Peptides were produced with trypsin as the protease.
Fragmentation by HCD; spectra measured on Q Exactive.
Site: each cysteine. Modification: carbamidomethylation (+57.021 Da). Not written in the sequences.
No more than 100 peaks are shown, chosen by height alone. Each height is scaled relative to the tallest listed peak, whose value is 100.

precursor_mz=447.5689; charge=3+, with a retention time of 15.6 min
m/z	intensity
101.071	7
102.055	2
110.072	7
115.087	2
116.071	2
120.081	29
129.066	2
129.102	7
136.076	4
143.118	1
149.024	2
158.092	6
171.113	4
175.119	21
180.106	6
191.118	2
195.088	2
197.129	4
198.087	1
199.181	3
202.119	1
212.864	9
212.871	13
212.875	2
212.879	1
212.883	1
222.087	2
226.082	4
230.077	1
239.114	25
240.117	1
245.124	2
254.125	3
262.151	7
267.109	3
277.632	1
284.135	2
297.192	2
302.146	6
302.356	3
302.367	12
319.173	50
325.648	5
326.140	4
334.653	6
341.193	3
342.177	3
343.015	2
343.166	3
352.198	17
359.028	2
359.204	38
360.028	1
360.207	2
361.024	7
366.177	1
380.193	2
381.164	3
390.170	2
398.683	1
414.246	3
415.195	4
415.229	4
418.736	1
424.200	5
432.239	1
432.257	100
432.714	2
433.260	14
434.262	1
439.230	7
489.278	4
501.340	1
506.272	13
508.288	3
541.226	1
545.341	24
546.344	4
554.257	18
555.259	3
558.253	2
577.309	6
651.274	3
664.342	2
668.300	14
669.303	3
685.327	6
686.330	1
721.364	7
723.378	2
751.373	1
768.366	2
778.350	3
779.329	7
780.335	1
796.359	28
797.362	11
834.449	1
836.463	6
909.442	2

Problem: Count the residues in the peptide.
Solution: The peptide has 12 residues.

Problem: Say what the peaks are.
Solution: {"432.257": "y4", "319.173": "y3", "796.359": "b7", "239.114": "b2", "545.341": "y5", "175.119": "y1", "554.257": "b5", "352.198": "b3", "433.260": "y4 isotope", "668.300": "b6", "797.362": "b7 isotope", "262.151": "y2", "779.329": "b7-NH3", "439.230": "b4", "101.071": "Imm-Q", "110.072": "Imm-H", "158.092": "y1-NH3", "302.146": "y3-NH3", "334.653": "b6++", "325.648": "b6-H2O++", "326.140": "b6-NH3++", "415.229": "y4-NH3", "546.344": "y5 isotope", "171.113": "internal IG", "555.259": "b5 isotope", "669.303": "b6 isotope", "414.246": "y4-H2O", "778.350": "b7-H2O", "651.274": "b6-NH3", "245.124": "y2-NH3", "909.442": "b8", "390.170": "b7-NH3++", "768.366": "a7", "240.117": "b2 isotope", "398.683": "b7++", "143.118": "internal IG-CO", "780.335": "b7-NH3 isotope", "434.262": "y4 2nd isotope", "277.632": "b5++", "230.077": "internal DN"}

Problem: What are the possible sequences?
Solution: THISDNQIIGSR (confidence 99%)

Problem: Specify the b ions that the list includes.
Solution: b2, b3, b4, b5, b6, b7 and b8.

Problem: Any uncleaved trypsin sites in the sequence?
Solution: No.

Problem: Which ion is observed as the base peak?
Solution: The annotation at m/z 432.257 is y4, which stands for the last 4 residues (IGSR), charge 1+.

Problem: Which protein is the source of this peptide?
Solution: Uncharacterized protein in pal 5'region (P26880), residues 50 to 61; the same sequence is also encoded elsewhere (other genes: 4).